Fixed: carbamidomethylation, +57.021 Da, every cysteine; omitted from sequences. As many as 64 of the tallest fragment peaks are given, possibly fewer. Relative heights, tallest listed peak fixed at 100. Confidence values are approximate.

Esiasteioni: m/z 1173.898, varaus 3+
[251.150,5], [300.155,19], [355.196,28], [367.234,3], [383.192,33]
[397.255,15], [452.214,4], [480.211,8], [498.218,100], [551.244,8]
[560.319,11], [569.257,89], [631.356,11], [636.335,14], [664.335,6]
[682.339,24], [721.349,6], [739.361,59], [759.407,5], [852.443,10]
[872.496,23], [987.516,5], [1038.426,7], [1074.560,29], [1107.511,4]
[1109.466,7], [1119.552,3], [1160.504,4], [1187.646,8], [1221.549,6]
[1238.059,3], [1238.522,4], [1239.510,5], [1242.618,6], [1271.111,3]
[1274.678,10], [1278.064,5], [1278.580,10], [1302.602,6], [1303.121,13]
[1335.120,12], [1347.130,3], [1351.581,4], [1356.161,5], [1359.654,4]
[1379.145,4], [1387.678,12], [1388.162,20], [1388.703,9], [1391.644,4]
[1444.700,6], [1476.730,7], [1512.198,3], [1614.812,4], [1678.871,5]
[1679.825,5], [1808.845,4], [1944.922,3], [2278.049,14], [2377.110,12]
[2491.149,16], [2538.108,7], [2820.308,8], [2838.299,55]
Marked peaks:
- y3, 397.255
- y4, 560.319
- y5, 631.356
- y6, 759.407
- y7, 872.496
- y8, 987.516
- y9, 1074.560
- y10, 1187.646
- y11, 1274.678
- y17, 1944.922
- y20, 2278.049
- y22^2, 1278.064
- y25, 2838.299
- b4, 383.192
- b5, 498.218
- b6, 569.257
- b7, 682.339
- b8, 739.361
- b9, 852.443
- b12, 1242.618
- y21-CH4SO, 2377.110
- y22-CH4SO, 2491.149
- y22-NH3, 2538.108
- y25-H2O, 2820.308
- b5-H2O, 480.211
- b6-H2O, 551.244
- b7-H2O, 664.335
- b8-H2O, 721.349
- a4, 355.196
- int HL, 251.150
- int ALD, 300.155
Candidates, best first:
1. [Gln->pyro-Glu]-QSALDALGLLNYGM[Oxidation]EHEGSM[Oxidation]LSISDLQAYHLK (high, 99%)
Modified residues: cyclisation to pyroglutamate on the N-terminus, oxidation on M14 and oxidation on M20
Explained intensity: 76%
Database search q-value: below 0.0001
From protein: Phenylalanine ammonia-lyase (SMACR_05651, A0A8S8ZFE3)
Protein positions: 606-637
Taxon: Sordaria macrospora
Measured neutral mass: 3518.672 Da
Stretches of unproven order: Q1-L4, N11-Y12, G13-E15, H16-L21, H30-K32

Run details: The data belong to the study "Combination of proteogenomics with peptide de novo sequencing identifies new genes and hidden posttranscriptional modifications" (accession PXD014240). Taxon: Sordaria macrospora. The sample: strain: R19027 (wild type); genotype: wild type; genome: PRJNA391581; material: mycelium; time: 7 days; medium: BMM liquid medium; method: trypsin digestion, pH 8. Digest: trypsin.